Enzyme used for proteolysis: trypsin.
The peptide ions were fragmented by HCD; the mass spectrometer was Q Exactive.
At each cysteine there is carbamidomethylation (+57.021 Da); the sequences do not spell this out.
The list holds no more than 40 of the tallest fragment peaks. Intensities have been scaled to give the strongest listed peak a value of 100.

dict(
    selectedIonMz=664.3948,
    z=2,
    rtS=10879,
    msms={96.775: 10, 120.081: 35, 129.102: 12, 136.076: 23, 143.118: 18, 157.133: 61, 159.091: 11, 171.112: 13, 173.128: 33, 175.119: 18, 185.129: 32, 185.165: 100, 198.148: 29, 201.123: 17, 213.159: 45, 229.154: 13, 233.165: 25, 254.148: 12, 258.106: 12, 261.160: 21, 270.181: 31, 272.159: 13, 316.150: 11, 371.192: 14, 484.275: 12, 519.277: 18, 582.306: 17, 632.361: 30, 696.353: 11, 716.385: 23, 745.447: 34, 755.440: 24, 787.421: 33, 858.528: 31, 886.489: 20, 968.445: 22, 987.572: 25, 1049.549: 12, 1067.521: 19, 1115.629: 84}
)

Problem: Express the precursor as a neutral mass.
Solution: 1326.775 Da. Working: subtract the proton mass 1.00728 from the m/z, then multiply by 2.

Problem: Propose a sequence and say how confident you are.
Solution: VLGAELILTEAAK
ID confidence: 99%

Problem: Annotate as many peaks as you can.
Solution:
y1-H2O 129.102
internal LG-CO 143.118
internal LG 171.112
a2 185.165
y2-NH3 201.123
b2 213.159
internal GAE 258.106
b3 270.181
y3-NH3 272.159
internal LGAE 371.192
y5 519.277
y6 632.361
y7 745.447
y8 858.528
y9 987.572
y11 1115.629

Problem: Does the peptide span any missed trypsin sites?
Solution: None present.

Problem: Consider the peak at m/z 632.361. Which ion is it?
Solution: The ion observed at m/z 632.361 is y6. It represents the last 6 residues (LTEAAK), charge 1+.

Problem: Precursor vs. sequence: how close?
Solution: m/z (calc) = 664.3952; error = -0.6 ppm.

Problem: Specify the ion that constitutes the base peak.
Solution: At m/z 185.165 the ion is a2, which denotes the first 2 residues (VL), charge 1+, minus CO.